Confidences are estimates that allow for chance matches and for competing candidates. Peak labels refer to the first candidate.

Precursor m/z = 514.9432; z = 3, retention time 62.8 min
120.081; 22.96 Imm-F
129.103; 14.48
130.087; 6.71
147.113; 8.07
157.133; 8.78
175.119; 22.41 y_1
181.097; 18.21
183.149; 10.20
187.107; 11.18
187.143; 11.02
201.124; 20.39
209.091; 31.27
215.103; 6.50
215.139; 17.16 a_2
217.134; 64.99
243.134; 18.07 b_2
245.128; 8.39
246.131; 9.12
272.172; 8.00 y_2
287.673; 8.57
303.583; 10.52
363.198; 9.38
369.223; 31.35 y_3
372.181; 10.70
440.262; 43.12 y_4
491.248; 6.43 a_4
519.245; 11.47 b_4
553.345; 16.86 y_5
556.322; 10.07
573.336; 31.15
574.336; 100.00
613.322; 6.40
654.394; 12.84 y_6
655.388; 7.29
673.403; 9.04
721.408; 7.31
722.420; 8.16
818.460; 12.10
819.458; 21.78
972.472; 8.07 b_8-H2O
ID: IEEFLEQTLAPPR
Posterior probability: 0.99
Modified residues: none; Molecular formula: C70H111N17O22; Precursor error: -0.8 ppm; Bond coverage: 8 of 12; Species: Bos taurus; Order not shown by the fragments: I1-E2, E3-F4, L5-Q7

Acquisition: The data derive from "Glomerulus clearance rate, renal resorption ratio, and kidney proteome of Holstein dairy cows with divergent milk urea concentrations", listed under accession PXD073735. The biological source of the sample is Bos taurus. Sample conditions: strain: German Holstein; material: kidney cortex and medulla; medium: total mixed ration, 15% crude protein. Proteolysis: trypsin. For these measurements the instrument was Q Exactive HF.